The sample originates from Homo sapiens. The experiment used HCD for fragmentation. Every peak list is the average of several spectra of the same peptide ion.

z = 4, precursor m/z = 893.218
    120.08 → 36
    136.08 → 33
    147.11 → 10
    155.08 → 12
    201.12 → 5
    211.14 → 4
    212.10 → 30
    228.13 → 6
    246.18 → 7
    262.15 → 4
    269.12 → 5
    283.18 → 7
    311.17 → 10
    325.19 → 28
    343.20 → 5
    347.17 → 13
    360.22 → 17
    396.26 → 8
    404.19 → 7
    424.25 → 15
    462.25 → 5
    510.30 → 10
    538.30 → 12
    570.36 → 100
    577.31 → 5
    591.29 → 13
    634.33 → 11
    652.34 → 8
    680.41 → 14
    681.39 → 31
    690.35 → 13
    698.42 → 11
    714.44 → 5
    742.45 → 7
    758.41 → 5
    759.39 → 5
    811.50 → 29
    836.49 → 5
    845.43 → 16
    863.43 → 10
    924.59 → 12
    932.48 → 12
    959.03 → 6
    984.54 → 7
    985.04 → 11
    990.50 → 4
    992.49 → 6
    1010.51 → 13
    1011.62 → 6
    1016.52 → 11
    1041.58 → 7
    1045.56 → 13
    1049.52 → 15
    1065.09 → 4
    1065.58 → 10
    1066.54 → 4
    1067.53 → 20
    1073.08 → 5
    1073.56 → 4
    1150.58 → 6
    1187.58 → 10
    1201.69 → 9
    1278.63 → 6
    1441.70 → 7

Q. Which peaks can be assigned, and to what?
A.
mz,ion
120.08,imm. F
136.08,imm. Y
147.11,y1
155.08,b2
201.12,int. SL
211.14,int. PL
212.10,b3
228.13,int. LN
246.18,y2
269.12,int. GGPG
283.18,a4
311.17,b4
325.19,int. PLN
343.20,y3-NH3
360.22,y3
424.25,int. PLNV
462.25,int. PGGIH
510.30,a7
538.30,b7
570.36,y5
577.31,b8-H2O
591.29,int. PGGIHE
634.33,b9-H2O
652.34,b9
681.39,y6-NH3
698.42,y6
811.50,y7
845.43,b12-H2O
863.43,b12
924.59,y8
1010.51,b13
1011.62,y9
1049.52,b14-H2O
1065.09,y20++
1065.58,y20++ M+1
1067.53,b14
1278.63,b17
1441.70,b18

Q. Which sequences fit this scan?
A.
  PGGVGGLGGPGGFGPGGYPGGIHEVSVNQSLLQPLNVK (confidence 99%)

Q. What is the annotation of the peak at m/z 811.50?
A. The peak at m/z 811.50 is y7: the last 7 residues (LQPLNVK), charge 1+.

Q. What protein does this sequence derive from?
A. Keratin, type II cytoskeletal 2 epidermal (KRT2, P35908), residues 129 to 166.